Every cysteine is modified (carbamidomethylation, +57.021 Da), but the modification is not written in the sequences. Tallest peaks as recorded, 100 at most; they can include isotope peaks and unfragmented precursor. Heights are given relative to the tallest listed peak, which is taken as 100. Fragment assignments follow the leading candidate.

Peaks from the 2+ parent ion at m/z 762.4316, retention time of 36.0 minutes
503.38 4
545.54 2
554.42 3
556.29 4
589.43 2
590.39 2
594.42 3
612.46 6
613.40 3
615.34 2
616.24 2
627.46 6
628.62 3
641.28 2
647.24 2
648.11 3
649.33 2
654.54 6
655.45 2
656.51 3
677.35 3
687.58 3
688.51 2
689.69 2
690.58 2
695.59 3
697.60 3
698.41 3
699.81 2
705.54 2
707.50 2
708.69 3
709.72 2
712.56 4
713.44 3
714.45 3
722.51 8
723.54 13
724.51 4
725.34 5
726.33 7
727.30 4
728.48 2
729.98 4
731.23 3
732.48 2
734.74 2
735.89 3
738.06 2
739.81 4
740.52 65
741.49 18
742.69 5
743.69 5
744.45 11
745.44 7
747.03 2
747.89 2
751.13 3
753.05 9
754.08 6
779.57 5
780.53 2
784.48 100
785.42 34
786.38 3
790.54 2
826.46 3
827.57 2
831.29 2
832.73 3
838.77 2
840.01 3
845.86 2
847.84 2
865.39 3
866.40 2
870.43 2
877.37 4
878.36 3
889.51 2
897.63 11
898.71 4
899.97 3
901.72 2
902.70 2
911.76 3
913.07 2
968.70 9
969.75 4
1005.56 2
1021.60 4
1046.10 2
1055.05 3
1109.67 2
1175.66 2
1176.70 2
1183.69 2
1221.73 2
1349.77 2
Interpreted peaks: {"503.38": "y4", "687.58": "y6 +PS", "784.48": "y7 +P", "897.63": "y8 +L", "968.70": "y9 +A", "627.46": "b6", "740.52": "b7 +L", "1021.60": "b10 +PPS", "1221.73": "b12 +SL", "722.51": "b7-H2O", "723.54": "b7-NH3", "753.05": "precursor-H2O++", "724.51": "b7-NH3 isotope", "741.49": "b7 isotope", "785.42": "y7 isotope", "898.71": "y8 isotope", "969.75": "y9 isotope"}
Peptide matches:
* LVQSQALPPSSLQR 99%
Chemical formula: C66H114N20O21 | Calculated monoisotopic mass: 1522.8467 Da | Error: +1.3 ppm | Share of listed intensity explained: 55% | Bond coverage: 6 of 13 | Protein match: Nicastrin (Ncstn, Q8CGU6) | Position in protein: 415-428 | Species: Rattus norvegicus | Order not shown by the fragments: L1-Q5, P9-S10, S11-L12, Q13-R14

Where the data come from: Organism: Rattus norvegicus. Conditions of this sample: material: neonatal rat cardiomyocytes, membrane protein fraction. Digestion enzyme: trypsin. The data come from Orbitrap Fusion Lumos. Fragments were measured at unit resolution, so match them within 0.5 m/z.